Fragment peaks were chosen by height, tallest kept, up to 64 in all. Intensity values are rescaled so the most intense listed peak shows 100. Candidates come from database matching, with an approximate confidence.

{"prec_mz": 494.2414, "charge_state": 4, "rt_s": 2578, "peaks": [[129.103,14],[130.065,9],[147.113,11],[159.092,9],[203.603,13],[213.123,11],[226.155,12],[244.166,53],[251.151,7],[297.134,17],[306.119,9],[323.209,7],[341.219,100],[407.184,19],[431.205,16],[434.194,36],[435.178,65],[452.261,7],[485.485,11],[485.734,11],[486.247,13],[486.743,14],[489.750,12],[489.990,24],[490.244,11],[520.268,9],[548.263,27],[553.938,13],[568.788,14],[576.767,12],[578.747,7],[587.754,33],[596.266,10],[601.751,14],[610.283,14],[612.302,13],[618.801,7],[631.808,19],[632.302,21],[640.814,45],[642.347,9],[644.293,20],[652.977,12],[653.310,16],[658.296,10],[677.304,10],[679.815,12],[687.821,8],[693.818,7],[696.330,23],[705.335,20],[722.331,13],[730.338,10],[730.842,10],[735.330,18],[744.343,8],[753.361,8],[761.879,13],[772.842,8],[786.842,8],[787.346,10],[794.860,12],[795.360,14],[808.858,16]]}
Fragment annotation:
ion	m/z
y(1)-18	129.10
y(1)	147.11
W immonium	159.09
y(2)-18	226.16
y(2)	244.17
int HL	251.15
b(2)-18	297.13
y(3)-18	323.21
y(3)	341.22
b(3)-18	434.19
b(3)-17	435.18
y(9)-18(2+)	486.25
y(9)-17(2+)	486.74
precursor-17(4+)	489.99
precursor-17(4+) iso1	490.24
b(4)-17	548.26
y(15)(3+)	553.94
y(10)(2+)	568.79
y(11)(2+)	612.30
y(12)-18(2+)	631.81
y(12)-17(2+)	632.30
y(12)(2+)	640.81
b(5)-17	677.30
y(13)-18(2+)	696.33
y(13)(2+)	705.34
y(14)-17(2+)	753.36
y(14)(2+)	761.88
b(14)-17(2+)	808.86
Best hit: QWHLEGSFPVLATEPPK + a calcium ion in place of two protons (+37.947 Da) (site open)
Conf.: 90%
From protein: Beta-crystallin B1 (CRYBB1, P53674)
Position in protein: 236-252
Species: Homo sapiens

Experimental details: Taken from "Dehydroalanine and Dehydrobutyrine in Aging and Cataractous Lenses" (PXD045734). The material is from Homo sapiens. The proteins had been digested by trypsin. The mass spectrometer used was Q Exactive, with HCD as the fragmentation method.